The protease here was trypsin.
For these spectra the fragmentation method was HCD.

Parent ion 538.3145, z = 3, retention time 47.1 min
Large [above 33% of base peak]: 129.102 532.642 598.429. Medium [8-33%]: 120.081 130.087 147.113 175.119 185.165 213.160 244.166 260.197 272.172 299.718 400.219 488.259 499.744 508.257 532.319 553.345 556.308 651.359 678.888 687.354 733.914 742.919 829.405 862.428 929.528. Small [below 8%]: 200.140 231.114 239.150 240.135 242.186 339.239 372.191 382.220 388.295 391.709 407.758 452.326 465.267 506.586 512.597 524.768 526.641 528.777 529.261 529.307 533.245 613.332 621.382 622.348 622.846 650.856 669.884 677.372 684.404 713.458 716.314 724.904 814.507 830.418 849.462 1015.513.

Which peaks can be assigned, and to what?
| m/z | ion |
|---|---|
| 147.113 | y1 +K |
| 260.197 | y2 +L |
| 388.295 | y3 +K |
| 598.429 | y5 +PL |
| 299.718 | y5²⁺ |
| 713.458 | y6 +D |
| 814.507 | y7 +T |
| 407.758 | y7²⁺ |
| 929.528 | y8 +D |
| 465.267 | y8²⁺ |
| 529.307 | y9²⁺ +K |
| 621.382 | y11²⁺ +LA |
| 678.888 | y12²⁺ +D |
| 742.919 | y13²⁺ +Q |
| 372.191 | b3 +KQD |
| 556.308 | b5 +LA |
| 684.404 | b6 +K |
| 400.219 | b7²⁺ +D |
| 1015.513 | b9 +TD |
| 508.257 | b9²⁺ |
| 613.332 | b11²⁺ +PL |
| 677.372 | b12²⁺ +K |
| 733.914 | b13²⁺ +L |
| 129.102 | y1-H2O |
| 130.087 | y1-NH3 |
| 242.186 | y2-H2O |
| 669.884 | y12-H2O²⁺ |
| 239.150 | b2-H2O |
| 240.135 | b2-NH3 |
| 120.081 | b2-H2O²⁺ |
| 391.709 | b7-NH3²⁺ |
| 499.744 | b9-NH3²⁺ |
| 724.904 | b13-H2O²⁺ |
| 532.319 | prec-H2O³⁺ |
| 532.642 | prec-NH3³⁺ |
| 200.140 | int(AK) |
| 339.239 | int(PLK) |
| 452.326 | int(PLKL) |

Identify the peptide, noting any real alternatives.
KQDLAKDTDPLKLK
Match probability: 99%
Also possible: none